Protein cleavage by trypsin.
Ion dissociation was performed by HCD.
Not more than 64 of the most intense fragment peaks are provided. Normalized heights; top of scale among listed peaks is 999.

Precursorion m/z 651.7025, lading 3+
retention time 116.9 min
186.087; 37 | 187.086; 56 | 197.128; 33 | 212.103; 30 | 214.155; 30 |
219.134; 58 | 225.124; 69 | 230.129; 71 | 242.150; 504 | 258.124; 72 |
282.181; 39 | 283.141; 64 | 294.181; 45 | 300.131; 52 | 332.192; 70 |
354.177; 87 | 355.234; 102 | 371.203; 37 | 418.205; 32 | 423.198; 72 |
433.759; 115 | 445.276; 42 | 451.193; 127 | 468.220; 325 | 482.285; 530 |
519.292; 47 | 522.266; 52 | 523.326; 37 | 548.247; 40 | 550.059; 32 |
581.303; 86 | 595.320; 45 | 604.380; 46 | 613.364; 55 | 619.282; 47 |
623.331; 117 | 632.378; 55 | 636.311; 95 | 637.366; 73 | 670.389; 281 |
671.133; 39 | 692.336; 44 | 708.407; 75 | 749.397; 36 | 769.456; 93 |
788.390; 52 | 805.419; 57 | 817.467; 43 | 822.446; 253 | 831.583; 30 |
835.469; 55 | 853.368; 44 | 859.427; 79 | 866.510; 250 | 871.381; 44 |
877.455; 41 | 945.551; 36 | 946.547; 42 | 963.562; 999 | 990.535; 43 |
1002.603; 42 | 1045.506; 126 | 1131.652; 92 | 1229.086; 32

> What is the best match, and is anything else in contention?
LQIPAGGANPAPPVGPALGQK (prob. 0.99)

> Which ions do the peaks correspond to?
332.192 (y3), 445.276 (y4), 613.364 (y6), 670.389 (y7), 769.456 (y8), 866.510 (y9), 433.759 (y9²⁺), 963.562 (y10), 482.285 (y10²⁺), 1131.652 (y12), 242.150 (b2), 355.234 (b3), 523.326 (b5), 637.366 (b7), 708.407 (b8), 822.446 (b9), 990.535 (b11), 225.124 (b2-NH3), 805.419 (b9-NH3), 214.155 (a2), 186.087 (int. AN), 197.128 (int. PV), 212.103 (int. NP), 282.181 (int. IPA), 283.141 (int. ANP), 294.181 (int. PPV), 300.131 (int. GGAN), 354.177 (int. ANPA), 468.220 (int. PAGGAN), 519.292 (int. PAPPVG)

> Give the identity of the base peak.
The ion at m/z 963.562 is y10, corresponding to the last 10 residues (PPVGPALGQK), charge 1+.

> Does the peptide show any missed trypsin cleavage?
There are none.